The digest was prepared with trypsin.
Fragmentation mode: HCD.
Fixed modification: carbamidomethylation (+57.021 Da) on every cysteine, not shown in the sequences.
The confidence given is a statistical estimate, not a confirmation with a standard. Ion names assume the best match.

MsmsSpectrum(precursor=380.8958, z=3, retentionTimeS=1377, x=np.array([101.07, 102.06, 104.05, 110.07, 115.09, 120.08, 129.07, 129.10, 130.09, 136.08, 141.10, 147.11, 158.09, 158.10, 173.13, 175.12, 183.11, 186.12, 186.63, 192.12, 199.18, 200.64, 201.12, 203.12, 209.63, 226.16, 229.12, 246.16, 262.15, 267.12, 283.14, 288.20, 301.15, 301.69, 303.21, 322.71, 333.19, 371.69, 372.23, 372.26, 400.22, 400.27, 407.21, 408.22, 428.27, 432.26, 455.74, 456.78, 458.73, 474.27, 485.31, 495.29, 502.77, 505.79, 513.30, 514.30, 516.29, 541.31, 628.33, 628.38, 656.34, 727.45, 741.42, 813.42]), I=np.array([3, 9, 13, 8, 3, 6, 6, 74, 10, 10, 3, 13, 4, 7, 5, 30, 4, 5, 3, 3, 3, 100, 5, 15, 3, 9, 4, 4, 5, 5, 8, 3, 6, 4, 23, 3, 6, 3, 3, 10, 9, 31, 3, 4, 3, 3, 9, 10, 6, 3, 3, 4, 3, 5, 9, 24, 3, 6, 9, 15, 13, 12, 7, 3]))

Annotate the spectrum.
175.12 [y1 +R] | 303.21 [y2 +K] | 400.27 [y3 +P] | 200.64 [y3²⁺] | 628.38 [y5 +ID] | 727.45 [y6 +V] | 428.27 [y7²⁺ +K] | 456.78 [y8²⁺ +G] | 514.30 [y9²⁺ +N[Deamidated]] | 229.12 [b2 +LN[Deamidated]] | 513.30 [b5 +GKV] | 741.42 [b7 +ID] | 158.09 [y1-NH3] | 192.12 [y3-NH3²⁺] | 495.29 [b5-H2O] | 201.12 [a2] | 485.31 [a5] | 186.12 [internal GK] | 226.16 [internal PK] | 301.15 [internal N[Deamidated]GK] | 400.22 [internal N[Deamidated]GKV]

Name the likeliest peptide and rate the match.
LN[Deamidated]GKVIDPKR (very high)

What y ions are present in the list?
y1, y2, y3, y5, y6, y7, y8 and y9.

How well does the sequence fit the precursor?
The theoretical value, m/z 380.8960, yields a relative error of -0.6 ppm.

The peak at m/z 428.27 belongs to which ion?
m/z 428.27 is due to y7²⁺, that is, the last 7 residues (KVIDPKR), charge 2+.

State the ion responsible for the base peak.
The peak at m/z 200.64 comes from y3²⁺, that is, the last 3 residues (PKR), charge 2+.